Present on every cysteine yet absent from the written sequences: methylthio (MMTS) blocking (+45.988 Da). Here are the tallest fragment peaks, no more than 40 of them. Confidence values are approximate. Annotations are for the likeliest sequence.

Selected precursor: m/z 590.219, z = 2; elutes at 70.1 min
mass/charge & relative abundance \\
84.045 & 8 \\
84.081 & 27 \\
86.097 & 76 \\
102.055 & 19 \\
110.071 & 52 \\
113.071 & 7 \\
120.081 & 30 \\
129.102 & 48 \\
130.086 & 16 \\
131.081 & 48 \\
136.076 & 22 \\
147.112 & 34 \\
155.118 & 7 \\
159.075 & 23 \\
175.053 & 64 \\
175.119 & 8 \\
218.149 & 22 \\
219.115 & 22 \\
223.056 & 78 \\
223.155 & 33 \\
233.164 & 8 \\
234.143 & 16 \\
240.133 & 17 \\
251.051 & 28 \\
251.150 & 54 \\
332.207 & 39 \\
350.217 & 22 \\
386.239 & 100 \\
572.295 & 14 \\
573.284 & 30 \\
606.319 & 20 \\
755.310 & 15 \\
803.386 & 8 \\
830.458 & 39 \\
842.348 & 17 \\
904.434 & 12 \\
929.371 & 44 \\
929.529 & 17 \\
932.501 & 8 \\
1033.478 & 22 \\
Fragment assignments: 147.112 [y1 +K], 218.149 [y2 +A], 386.239 [y4 +PA], 606.319 [y6 +GY], 755.310 [y7 +C], 842.348 [y8 +S], 929.371 [y9 +S], 251.051 [b2 +TC], 129.102 [y1-H2O], 130.086 [y1-NH3], 223.056 [a2], 240.133 [internal-PAA], 84.081 [imm K-NH3], 136.076 [imm Y]
Rank 1: TCSSCGYPAAK, 0.99
Chemical formula: C46H74N12O16S4
Monoisotopic mass: 1178.4229 Da
Backbone bonds with an ion: 7 of 10
Species: Saccharomyces cerevisiae
Neutral mass: 1178.423 Da
Residues whose order the peaks leave open: T1-C2, G6-Y7, P8-A9

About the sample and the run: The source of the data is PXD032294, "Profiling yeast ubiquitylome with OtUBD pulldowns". Origin (species): Saccharomyces cerevisiae. The protein sample was treated with trypsin for digestion. Instrument for these spectra: Q Exactive.